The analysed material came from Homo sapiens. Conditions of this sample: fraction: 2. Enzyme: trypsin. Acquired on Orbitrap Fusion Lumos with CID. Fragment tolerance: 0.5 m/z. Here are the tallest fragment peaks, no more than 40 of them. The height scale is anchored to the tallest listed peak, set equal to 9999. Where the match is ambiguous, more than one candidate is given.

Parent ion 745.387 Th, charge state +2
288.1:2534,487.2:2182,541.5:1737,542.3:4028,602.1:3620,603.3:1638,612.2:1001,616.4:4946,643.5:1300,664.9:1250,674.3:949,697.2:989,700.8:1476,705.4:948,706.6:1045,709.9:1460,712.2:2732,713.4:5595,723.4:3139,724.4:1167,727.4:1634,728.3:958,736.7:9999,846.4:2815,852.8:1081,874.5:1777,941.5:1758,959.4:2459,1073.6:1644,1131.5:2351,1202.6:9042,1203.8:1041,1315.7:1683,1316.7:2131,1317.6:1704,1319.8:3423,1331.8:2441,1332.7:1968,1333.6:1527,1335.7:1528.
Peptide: [TMT6plex]-EQEETINELR
Conf.: firm, 99%
Competing matches: none found
Mods: a TMT 6/10/11-plex tag on the N-terminus | Chemical formula: C59[13C]4H105N16[15N]O24 | Theoretical neutral mass: 1488.7623 Da | Matched intensity: 47% | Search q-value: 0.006 | Protein match: Centromere-associated protein E (CENPE, Q02224) | Position in protein: 1488-1497 | Observed mass: 1488.759 Da | Stretches of unproven order: E4-T5
Assignments:
288.1:2534 (y2),487.2:2182 (b2),541.5:1737 (?),542.3:4028 (?),602.1:3620 (?),603.3:1638 (?),612.2:1001 (?),616.4:4946 (b3),643.5:1300 (?),664.9:1250 (?),674.3:949 (?),697.2:989 (?),700.8:1476 (?),705.4:948 (?),706.6:1045 (?),709.9:1460 (?),712.2:2732 (?),713.4:5595 (?),723.4:3139 (?),724.4:1167 (?),727.4:1634 (b4-H2O or y6-H2O),728.3:958 (?),736.7:9999 (parent-H2O^2+),846.4:2815 (b5),852.8:1081 (?),874.5:1777 (y7),941.5:1758 (b6-H2O),959.4:2459 (b6),1073.6:1644 (b7),1131.5:2351 (y9),1202.6:9042 (b8),1203.8:1041 (b8 iso1),1315.7:1683 (b9),1316.7:2131 (?),1317.6:1704 (?),1319.8:3423 (?),1331.8:2441 (?),1332.7:1968 (?),1333.6:1527 (?),1335.7:1528 (?).